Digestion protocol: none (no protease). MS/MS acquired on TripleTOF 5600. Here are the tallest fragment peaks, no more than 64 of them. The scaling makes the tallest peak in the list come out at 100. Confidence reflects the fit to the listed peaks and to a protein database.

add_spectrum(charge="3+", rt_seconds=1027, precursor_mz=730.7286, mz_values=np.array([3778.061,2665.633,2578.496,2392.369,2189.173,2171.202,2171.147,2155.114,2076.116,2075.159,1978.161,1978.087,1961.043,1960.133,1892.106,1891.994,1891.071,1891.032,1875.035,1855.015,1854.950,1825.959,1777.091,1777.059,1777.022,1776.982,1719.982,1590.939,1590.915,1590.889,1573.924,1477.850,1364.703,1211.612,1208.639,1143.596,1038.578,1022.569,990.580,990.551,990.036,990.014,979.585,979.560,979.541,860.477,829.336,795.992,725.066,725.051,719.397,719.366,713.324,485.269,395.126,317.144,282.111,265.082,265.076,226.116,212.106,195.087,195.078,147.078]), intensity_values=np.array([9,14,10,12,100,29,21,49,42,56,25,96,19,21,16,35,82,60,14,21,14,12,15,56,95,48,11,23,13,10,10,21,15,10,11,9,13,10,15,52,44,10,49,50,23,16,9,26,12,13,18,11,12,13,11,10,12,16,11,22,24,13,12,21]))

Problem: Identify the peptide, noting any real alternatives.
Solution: NPSDGELIRTQPQRLPQLQ (secure)

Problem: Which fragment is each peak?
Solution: y(15) = 1777.02; y(17)(2+) iso1 = 990.55; y(8) = 979.56; y(17)(2+) = 990.04; y(18) = 2076.12; y(16) = 1891.99; y(13)(2+) = 795.99; b(2) = 212.11; y(13) = 1590.94; y(12) = 1477.85; y(1) = 147.08; y(17)-H2O = 1961.04; y(14)(2+) = 860.48; y(16)-NH3 = 1875.04; y(18)(2+) = 1038.58; y(4) = 485.27; p-NH3(3+) = 725.05; b(7) = 713.32; b(3)-NH3 = 282.11; b(2)-NH3 = 195.08; y(14) = 1719.98; y(10) = 1208.64; b(11) = 1211.61; b(18)(2+) = 1022.57; y(13)-NH3 = 1573.92

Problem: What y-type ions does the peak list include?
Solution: y1, y4, y8, y10, y12, y13, y14, y15, y16, y17 and y18.

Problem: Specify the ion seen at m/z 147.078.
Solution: m/z 147.078 is y(1): the last residue (Q), charge 1+.